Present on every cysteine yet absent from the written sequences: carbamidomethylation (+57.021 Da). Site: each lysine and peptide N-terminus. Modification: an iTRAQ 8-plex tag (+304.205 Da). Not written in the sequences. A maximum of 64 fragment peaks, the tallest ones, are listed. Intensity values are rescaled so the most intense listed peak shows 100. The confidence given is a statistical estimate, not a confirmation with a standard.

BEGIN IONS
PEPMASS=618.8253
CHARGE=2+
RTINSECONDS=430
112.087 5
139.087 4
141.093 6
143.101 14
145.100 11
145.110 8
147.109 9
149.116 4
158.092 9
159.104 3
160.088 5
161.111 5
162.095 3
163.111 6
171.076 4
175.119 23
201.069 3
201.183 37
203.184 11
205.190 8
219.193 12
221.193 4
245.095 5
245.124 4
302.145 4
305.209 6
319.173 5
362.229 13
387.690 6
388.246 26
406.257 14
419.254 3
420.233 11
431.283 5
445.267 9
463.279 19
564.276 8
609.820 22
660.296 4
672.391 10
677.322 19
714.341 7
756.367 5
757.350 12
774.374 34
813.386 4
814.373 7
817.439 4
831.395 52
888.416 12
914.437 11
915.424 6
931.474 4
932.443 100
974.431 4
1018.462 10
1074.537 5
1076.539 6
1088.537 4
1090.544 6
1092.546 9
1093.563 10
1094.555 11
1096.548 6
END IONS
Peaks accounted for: 175.119 = y1, 319.173 = y3, 564.276 = y6, 677.322 = y7, 774.374 = y8, 387.690 = y8 2+, 831.395 = y9, 406.257 = b1, 463.279 = b2, 817.439 = b6, 158.092 = y1-NH3, 245.124 = y2-NH3, 302.145 = y3-NH3, 660.296 = y7-NH3, 756.367 = y8-H2O, 757.350 = y8-NH3, 813.386 = y9-H2O, 814.373 = y9-NH3, 445.267 = b2-H2O, 609.820 = p-H2O 2+, 112.087 = imm. R-NH3
Best match: TGPP[+15.9949]GSTGSR
Certainty: strong
Alternatives: nothing close
Monoisotopic mass: 1235.6413 Da
Precursor error: -4.2 ppm
Matched intensity: 38%
Bond coverage: 7 of 9
Source protein: Collagen alpha-1(XII) chain (COL12A1, Q99715)
Position in protein: 3011-3020
Taxon: Homo sapiens
Neutral mass: 1235.636 Da
Stretches of unproven order: G5-S6, G8-S9

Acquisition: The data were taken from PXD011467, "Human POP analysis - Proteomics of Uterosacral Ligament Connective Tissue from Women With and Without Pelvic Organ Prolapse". The specimen is from Homo sapiens. Sample conditions: material: uterosacral ligament connective tissue. The digestion used trypsin. Acquisition instrument: Q Exactive.